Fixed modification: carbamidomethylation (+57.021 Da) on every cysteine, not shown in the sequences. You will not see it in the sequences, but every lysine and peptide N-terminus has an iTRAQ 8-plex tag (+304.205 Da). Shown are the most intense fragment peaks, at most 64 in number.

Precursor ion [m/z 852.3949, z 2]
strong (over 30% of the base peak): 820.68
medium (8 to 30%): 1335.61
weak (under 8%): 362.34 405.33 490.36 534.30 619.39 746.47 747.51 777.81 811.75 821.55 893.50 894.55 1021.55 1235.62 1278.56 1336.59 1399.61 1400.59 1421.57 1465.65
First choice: GGAEQFM[+15.9949]EETER (confidence 0.90)
Mods: oxidation on M7; Elemental formula: C63[13C]7H110N19[15N]O27S; Calculated mass: 1702.7775 Da; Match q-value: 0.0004; Protein: T-complex protein 1 subunit eta (Cct7, A0A8I6AR12); Residues: 376-387; Measured neutral mass: 1702.775 Da; Order not shown by the fragments: G2-A3, M7-E8, T10-R12
Annotated peaks: b5 at 747.51, b4 at 619.39, y4 at 534.30, b6 at 894.55, b1 at 362.34, b3 at 490.36, y3 at 405.33

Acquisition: The material is from Rattus rattus. Sample conditions: material: INS-1E insulinoma cells; strain: INS-1E. Cleaved with trypsin. Spectra from LTQ Orbitrap Velos, fragmentation method CID. Expect fragment mass errors of up to 0.5 m/z.